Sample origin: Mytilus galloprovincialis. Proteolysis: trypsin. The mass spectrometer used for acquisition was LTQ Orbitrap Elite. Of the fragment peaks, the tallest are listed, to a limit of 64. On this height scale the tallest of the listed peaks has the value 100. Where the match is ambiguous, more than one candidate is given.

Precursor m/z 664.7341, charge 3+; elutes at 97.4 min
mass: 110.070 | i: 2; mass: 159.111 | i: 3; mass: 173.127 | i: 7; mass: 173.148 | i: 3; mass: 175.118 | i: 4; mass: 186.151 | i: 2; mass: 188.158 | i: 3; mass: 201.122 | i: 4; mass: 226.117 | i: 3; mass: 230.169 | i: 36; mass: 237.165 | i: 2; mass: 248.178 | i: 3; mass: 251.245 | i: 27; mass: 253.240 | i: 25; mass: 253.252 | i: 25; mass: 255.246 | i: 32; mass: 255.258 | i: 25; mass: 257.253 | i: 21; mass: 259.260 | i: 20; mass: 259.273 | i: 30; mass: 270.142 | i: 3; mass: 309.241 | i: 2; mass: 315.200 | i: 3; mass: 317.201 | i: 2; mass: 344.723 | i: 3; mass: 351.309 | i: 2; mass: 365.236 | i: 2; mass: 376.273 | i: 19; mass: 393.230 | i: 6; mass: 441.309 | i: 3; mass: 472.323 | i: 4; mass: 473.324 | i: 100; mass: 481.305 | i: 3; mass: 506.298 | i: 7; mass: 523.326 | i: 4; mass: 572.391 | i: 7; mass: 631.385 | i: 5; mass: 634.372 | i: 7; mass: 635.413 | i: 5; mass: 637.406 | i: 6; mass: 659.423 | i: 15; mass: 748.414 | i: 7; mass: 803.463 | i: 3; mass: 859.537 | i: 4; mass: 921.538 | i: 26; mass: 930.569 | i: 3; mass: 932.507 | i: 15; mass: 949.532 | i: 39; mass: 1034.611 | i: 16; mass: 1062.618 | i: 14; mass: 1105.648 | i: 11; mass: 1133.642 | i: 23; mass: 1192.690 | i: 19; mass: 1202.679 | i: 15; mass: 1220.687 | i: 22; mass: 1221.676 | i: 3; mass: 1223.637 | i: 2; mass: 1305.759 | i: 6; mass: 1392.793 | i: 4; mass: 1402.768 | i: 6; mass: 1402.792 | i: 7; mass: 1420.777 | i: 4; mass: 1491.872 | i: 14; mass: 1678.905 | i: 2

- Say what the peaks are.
  376.273: y_1
473.324: y_2
237.165: y_2++
572.391: y_3
659.423: y_4
859.537: y_6
930.569: y_7
523.326: b_2
949.532: b_6
1062.618: b_7
1133.642: b_8
1220.687: b_9
506.298: b_2-NH3
803.463: b_5-NH3
932.507: b_6-NH3
1202.679: b_9-H2O
1402.792: b_11-H2O
921.538: a_6
1192.690: a_9
173.127: internal LS-CO
201.122: internal LS
110.070: Imm-H
230.169: tag ion

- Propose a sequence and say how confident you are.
  (+229.16)-HRPLSEIASISVPK(+229.16)
Estimated probability: 99%
Alternatives: none

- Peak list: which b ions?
  b2, b6, b7, b8 and b9.